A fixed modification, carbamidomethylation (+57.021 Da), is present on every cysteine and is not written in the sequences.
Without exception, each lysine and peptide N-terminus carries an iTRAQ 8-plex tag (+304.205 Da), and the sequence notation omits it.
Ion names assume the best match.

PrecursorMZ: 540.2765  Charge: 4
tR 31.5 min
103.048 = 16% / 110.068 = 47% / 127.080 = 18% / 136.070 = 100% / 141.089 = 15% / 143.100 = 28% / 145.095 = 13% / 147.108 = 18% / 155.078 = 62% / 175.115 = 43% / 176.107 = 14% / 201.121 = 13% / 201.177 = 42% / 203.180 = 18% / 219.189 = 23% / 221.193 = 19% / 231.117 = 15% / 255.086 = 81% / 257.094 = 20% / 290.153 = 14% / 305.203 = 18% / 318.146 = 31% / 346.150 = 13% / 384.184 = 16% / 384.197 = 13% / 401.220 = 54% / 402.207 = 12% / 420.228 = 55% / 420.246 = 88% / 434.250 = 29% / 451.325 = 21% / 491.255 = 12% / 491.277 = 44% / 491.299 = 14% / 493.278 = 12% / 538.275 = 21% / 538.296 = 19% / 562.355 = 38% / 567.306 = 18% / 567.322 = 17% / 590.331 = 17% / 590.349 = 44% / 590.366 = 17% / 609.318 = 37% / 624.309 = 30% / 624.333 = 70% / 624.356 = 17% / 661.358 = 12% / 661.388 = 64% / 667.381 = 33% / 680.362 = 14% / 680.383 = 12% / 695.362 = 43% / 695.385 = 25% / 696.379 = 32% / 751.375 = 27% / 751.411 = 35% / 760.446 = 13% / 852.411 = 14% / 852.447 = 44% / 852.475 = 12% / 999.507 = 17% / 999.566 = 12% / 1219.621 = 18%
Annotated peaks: 420.246 [b1]; 624.333 [b3]; 401.220 [y3]; 852.447 [y8]; 695.362 [b4]; 609.318 [y5]; 318.146 [internal-PGY]; 751.375 [y7]; 538.275 [y4]; 567.306 [b2]; 999.507 [y9]; 384.184 [y3-NH3]; 680.362 [y6]; 491.255 [y9-H2O²⁺]
Potential peptides:
- DFGAFPGYFTAAAHPER, probability 99%
PTMs: only the fixed ones
Molecular formula: C94[13C]7H140N25[15N]O27
Calculated mass: 2157.0586 Da
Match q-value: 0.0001
Order not fixed by the main ion series: F5-Y8, P15-R17

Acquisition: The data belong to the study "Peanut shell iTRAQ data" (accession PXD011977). Sample organism: Arachis hypogaea. Conditions of this sample: run type: fraction series; material: shell; extract: high-pH reversed-phase peptide fraction; itraq channels: mixed treatment conditions. For digestion, trypsin was used. Spectra were acquired on TripleTOF 5600.